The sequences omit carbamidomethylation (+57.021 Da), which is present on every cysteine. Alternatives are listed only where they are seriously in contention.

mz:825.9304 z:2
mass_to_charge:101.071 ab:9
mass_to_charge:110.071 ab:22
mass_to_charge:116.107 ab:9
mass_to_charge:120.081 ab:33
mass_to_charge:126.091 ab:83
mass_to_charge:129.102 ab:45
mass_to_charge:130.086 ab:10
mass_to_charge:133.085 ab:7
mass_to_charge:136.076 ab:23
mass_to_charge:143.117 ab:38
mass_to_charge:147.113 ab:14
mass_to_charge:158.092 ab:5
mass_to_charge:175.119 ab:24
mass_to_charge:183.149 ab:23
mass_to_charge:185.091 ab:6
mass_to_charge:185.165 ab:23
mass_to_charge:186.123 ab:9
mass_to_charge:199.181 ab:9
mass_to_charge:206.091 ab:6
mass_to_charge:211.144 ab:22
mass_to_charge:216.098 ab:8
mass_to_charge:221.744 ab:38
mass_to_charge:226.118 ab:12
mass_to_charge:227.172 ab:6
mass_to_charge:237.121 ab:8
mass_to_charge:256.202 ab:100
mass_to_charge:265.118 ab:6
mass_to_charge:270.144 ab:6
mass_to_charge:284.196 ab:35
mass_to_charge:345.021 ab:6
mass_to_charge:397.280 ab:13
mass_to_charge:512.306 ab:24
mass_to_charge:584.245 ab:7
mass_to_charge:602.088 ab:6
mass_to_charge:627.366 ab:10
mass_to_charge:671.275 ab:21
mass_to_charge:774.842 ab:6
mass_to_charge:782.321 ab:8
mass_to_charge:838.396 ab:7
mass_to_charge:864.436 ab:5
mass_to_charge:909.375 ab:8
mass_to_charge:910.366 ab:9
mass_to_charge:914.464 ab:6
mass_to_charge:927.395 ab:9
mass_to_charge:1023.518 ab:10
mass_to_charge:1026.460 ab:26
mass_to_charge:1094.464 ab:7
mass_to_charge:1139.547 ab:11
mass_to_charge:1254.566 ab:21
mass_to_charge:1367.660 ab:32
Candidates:
1. (+42.01)-KLLDLVQQSCNYK [more likely than not, 70%]
2. K(+42.01)LLDLVQQSCNYK [less likely, 25%]
The doubt is over which residue is modified.
Taxon: Homo sapiens
Marked peaks, assuming the first: a2 (256.20), y1-H2O (129.10), a1 (143.12), b2 (284.20), y11 (1367.66), y8 (1026.46), b4 (512.31), imm(Y) (136.08), y10 (1254.57), y5 (671.28), y1 (147.11), b3 (397.28), y9 (1139.55), y1-NH3 (130.09), internal LL-CO (199.18), y7 (927.40), imm(Q) (101.07), y7-NH3 (910.37), y7-H2O (909.38), y6-NH3 (782.32), internal QS (216.10), y4 (584.25), internal LL (227.17)

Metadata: Source organism: Homo sapiens. Protease: trypsin. How were the ions fragmented? By HCD.